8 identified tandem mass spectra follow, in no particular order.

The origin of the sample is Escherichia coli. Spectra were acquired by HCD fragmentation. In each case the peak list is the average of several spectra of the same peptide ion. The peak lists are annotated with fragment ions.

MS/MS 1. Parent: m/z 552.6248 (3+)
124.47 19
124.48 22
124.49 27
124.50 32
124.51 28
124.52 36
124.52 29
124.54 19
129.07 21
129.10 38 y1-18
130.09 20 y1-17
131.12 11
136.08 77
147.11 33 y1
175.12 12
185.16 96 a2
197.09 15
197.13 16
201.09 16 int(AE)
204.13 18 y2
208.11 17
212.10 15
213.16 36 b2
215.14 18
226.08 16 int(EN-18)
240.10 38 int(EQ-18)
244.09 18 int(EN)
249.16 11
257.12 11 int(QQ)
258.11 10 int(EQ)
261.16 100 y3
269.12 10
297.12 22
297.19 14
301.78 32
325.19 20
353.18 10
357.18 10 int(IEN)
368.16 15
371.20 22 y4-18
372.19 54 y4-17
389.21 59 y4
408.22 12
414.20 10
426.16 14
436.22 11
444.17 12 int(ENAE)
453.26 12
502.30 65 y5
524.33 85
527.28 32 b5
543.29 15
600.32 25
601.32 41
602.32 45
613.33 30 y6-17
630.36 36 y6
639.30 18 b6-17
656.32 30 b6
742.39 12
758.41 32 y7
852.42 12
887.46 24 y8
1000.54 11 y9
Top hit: VIENAELEQQIQGGK
Certainty: confident
Bonds covered: 11 of 14

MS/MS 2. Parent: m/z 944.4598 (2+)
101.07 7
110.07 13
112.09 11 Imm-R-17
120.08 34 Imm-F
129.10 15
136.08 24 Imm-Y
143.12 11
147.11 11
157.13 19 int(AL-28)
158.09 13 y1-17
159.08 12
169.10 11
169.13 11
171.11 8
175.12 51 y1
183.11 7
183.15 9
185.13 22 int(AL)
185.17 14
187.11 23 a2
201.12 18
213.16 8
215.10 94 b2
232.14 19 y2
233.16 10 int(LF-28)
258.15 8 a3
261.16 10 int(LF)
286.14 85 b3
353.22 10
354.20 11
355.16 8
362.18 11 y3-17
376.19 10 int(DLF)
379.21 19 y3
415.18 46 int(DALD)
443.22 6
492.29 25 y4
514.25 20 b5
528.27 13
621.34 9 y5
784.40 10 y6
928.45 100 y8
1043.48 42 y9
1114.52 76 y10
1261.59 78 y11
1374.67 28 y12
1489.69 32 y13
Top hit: VDALDLFADGSYELFGR
Certainty: confident
Bonds covered: 14 of 16

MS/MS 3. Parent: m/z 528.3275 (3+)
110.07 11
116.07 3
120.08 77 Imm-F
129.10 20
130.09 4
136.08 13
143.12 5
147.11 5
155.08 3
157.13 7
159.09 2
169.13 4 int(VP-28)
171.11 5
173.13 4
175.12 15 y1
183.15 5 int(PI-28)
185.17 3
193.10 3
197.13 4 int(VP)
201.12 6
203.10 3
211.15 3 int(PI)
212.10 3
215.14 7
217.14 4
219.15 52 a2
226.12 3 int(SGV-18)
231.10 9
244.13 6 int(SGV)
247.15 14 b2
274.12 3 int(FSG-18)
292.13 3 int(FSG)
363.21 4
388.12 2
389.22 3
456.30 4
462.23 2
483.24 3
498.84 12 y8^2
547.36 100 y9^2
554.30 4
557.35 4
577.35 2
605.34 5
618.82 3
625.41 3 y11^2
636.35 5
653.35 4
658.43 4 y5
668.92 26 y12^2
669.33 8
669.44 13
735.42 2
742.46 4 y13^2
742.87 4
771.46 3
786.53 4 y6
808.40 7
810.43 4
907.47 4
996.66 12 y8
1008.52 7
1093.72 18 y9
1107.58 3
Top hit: VFSGVPPIKELLKR
Certainty: confident
Bonds covered: 8 of 13

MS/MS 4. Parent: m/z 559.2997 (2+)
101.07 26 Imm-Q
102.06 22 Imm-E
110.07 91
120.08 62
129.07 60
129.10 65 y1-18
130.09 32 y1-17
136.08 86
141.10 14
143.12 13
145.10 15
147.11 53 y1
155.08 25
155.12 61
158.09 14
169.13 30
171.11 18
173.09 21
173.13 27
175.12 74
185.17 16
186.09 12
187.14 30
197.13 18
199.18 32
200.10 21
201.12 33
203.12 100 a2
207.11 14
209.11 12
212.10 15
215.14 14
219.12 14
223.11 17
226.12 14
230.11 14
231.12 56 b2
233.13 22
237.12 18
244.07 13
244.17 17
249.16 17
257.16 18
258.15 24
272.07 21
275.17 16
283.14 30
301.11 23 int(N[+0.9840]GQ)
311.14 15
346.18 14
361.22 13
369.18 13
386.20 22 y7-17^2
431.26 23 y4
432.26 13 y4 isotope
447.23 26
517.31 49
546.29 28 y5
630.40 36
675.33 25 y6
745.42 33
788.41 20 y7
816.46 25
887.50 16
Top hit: VMVLEN[+0.9840]GQVK
Certainty: fairly confident
Bonds covered: 6 of 9

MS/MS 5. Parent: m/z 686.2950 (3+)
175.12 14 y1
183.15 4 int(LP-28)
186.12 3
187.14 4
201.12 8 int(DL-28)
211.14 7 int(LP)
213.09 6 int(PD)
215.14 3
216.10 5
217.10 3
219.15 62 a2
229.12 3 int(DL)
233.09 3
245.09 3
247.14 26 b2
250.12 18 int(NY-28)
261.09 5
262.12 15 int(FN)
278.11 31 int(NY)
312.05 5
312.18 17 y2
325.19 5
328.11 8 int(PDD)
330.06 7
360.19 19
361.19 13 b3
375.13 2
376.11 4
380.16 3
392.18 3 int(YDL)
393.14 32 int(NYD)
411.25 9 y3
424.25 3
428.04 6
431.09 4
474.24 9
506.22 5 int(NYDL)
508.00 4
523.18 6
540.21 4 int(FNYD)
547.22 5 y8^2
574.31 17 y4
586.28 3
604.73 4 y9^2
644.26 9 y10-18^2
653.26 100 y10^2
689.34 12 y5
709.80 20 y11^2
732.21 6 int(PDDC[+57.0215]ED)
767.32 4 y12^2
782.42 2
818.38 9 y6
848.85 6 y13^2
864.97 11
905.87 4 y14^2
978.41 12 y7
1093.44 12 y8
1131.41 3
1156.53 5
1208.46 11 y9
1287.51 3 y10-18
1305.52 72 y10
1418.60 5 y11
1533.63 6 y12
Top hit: VFNYDLPDDC[+57.0215]EDYVHR
Certainty: confident
Bonds covered: 14 of 15

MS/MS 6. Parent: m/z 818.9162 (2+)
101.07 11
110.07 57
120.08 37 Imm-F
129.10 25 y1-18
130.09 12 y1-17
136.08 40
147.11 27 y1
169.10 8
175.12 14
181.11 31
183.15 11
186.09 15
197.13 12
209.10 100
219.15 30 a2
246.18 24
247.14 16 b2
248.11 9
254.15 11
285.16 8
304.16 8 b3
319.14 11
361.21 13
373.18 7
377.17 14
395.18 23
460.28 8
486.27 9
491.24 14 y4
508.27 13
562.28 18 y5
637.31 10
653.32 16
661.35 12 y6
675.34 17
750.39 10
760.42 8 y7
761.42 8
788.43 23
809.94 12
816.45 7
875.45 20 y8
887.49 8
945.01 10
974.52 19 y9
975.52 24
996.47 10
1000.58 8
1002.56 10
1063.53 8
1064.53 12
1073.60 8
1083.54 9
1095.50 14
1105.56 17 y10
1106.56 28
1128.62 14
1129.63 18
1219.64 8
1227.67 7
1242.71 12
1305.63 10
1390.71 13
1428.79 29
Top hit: VFGN[+0.9840]LMVDVVATNEK
Certainty: confident
Bonds covered: 10 of 14

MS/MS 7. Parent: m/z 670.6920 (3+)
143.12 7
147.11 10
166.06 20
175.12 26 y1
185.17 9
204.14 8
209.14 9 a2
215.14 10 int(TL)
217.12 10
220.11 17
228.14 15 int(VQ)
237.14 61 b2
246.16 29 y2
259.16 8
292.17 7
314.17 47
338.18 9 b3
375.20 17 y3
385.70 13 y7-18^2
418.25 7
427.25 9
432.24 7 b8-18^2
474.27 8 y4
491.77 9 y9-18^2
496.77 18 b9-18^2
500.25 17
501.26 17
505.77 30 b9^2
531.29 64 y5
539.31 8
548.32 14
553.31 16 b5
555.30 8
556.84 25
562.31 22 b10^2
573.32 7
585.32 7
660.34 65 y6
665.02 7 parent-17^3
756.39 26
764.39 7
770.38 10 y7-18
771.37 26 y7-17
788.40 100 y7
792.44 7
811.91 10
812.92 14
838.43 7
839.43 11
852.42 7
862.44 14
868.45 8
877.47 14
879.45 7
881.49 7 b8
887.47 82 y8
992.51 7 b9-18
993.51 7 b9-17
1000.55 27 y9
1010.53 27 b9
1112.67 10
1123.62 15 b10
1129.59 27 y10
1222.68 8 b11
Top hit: VHTSKNTLEIVQEGVEAR
Certainty: confident
Bonds covered: 13 of 17

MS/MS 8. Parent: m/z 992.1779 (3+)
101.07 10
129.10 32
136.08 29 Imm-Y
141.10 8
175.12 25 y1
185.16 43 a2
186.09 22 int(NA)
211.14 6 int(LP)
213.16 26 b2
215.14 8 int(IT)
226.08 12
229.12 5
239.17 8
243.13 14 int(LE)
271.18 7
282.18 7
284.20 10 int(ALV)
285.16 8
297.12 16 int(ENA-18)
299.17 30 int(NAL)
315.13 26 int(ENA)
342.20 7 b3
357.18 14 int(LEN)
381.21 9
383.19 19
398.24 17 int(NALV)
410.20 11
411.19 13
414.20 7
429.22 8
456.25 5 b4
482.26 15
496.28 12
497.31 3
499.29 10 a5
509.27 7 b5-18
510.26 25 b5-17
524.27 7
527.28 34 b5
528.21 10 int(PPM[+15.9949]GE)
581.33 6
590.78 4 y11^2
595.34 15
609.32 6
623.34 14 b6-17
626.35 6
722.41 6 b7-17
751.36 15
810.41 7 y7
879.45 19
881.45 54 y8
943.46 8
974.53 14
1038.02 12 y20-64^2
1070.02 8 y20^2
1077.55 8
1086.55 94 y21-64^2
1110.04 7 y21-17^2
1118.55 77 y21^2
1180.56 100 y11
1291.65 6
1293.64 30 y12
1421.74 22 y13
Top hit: VLENALVPPM[+15.9949]GESTVKLPSDAGSNITYR
Certainty: fairly confident
Bonds covered: 12 of 27